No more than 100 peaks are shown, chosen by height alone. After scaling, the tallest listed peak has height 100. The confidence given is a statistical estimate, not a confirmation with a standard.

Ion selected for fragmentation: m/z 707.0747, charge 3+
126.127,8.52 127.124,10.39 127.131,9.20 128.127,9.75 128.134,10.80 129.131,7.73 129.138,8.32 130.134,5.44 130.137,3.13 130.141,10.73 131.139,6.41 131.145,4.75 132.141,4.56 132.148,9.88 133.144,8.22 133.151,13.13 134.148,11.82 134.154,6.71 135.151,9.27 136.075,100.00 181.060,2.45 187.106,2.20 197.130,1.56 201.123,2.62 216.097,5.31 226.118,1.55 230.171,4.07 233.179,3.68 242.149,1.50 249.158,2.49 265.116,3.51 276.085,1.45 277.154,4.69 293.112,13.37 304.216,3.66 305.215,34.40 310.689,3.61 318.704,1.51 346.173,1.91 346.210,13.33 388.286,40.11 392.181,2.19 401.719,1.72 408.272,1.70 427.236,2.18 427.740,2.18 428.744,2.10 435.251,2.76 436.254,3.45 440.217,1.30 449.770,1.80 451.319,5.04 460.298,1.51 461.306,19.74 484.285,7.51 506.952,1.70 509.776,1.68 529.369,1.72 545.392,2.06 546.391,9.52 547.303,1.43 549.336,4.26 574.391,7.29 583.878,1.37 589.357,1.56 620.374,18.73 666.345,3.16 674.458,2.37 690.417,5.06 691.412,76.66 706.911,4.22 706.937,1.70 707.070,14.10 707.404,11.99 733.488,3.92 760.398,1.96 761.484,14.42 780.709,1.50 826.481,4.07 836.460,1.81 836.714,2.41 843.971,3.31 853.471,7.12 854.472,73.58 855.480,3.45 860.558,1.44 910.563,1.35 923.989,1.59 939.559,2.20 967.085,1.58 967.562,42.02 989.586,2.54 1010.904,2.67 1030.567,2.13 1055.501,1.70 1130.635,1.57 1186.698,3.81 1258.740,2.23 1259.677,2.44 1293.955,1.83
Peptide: no confident match

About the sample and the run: The origin of the sample is Homo sapiens. Conditions of this sample: run type: fraction series; material: spinal cord tissue; extract: high-pH reversed-phase peptide fraction; fraction: 28. enzyme=trypsin. Peptides were fragmented with HCD and the spectra were recorded on Orbitrap Astral.